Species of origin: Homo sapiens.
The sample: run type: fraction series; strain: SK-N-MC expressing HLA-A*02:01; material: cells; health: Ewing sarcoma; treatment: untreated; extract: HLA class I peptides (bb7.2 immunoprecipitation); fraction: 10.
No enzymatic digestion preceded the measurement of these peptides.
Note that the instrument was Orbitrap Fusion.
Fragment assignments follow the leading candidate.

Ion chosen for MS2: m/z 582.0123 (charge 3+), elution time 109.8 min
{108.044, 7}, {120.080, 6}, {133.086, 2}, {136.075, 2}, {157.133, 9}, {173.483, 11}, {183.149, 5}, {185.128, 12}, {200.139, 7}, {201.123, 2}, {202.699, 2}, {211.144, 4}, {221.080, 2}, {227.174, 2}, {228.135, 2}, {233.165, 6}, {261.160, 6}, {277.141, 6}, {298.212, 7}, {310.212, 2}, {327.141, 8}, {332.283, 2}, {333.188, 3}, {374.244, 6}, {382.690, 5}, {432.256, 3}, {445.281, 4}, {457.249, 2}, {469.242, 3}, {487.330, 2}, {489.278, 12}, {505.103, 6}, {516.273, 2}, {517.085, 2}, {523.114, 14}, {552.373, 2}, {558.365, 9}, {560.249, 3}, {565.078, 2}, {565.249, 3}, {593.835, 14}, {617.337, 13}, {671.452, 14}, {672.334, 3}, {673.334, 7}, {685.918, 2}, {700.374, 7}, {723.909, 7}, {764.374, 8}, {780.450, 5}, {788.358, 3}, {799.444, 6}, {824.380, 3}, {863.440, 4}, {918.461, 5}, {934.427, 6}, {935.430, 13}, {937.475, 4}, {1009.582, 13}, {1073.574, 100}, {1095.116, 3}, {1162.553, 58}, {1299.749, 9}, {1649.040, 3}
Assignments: 333.19 is y3 +SRA, 432.26 is y4 +V, 489.28 is y5 +G, 617.34 is y6 +Q, 764.37 is y7 +M[Oxidation], 382.69 is y7^2, 863.44 is y8 +V, 1073.57 is y10 +PL, 593.84 is y11^2 +L, 1299.75 is y12 +L, 723.91 is y13^2 +F, 780.45 is y14^2 +L, 185.13 is b2 +AL, 298.21 is b3 +L, 445.28 is b4 +F, 558.37 is b5 +L, 671.45 is b6 +L, 700.37 is y7-CH4SO, 799.44 is y8-CH4SO, 1009.58 is y10-CH4SO, 157.13 is a2, 183.15 is int(LP-CO), 211.14 is int(LP), 227.17 is int(LL), 233.17 is int(LF-CO), 261.16 is int(LF), 310.21 is int(PLV), 374.24 is int(LLF), 457.25 is int(PLVM[Oxidation]), 487.33 is int(LLFL), 120.08 is imm F
Proposed peptides:
  ALLFLLPLVM[Oxidation]QGVSRA: near certain, 99%
Modifications: oxidation on M10; Formula: C81H138N20O20S; Theoretical neutral mass: 1743.0117 Da; Intensity explained: 60%; Protein match: Interferon gamma receptor 1 (IFNGR1, P15260); Location: 2-17; Species: Homo sapiens; Measured neutral mass: 1743.015 Da; Order not fixed by the main ion series: A1-L2, P7-L8, S14-A16